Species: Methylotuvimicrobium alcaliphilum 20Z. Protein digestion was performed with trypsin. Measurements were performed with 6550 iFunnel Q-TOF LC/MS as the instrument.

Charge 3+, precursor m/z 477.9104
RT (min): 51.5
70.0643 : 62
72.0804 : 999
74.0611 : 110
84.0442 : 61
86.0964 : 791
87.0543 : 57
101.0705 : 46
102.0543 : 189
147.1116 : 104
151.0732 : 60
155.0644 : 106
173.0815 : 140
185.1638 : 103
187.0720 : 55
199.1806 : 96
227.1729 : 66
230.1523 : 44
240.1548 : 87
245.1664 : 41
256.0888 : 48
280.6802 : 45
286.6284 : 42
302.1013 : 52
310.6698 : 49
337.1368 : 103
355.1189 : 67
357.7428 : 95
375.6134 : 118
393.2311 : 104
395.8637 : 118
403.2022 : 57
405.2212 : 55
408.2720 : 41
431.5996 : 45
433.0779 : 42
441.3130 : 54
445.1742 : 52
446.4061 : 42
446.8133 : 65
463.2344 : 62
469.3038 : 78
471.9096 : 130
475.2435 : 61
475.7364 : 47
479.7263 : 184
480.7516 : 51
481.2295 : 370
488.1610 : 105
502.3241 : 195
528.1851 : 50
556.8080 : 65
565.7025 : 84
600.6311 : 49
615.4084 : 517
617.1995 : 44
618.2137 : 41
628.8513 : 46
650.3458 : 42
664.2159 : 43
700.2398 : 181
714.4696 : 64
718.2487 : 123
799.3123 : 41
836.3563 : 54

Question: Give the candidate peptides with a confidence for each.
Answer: N[Deamidated]GEADETVLELIK
Est. probability: 0.98

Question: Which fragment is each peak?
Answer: 72.0804 (imm(V)), 74.0611 (y1++), 84.0442 (imm(E-H2O)), 86.0964 (imm(L/I)), 102.0543 (imm(E)), 147.1116 (y1), 187.0720 (internal GE), 302.1013 (b3), 355.1189 (b4-H2O), 357.7428 (y6++), 408.2720 (y7++), 469.3038 (internal LELI), 471.9096 (precursor-H2O+++), 488.1610 (b5), 502.3241 (y4), 556.8080 (y10-H2O++), 615.4084 (y5), 617.1995 (b6), 650.3458 (y12-NH3++), 700.2398 (b7-H2O), 714.4696 (y6), 718.2487 (b7), 799.3123 (b8-H2O)

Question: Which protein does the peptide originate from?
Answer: Uncharacterized protein (MEALZ_1979, G4T312), residues 57 to 69.

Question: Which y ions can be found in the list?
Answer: y1, y4, y5, y6 and y7.

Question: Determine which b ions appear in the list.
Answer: b3, b5, b6 and b7.

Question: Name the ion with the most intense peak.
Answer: The annotation at m/z 72.0804 is imm(V), which stands for the immonium ion of valine.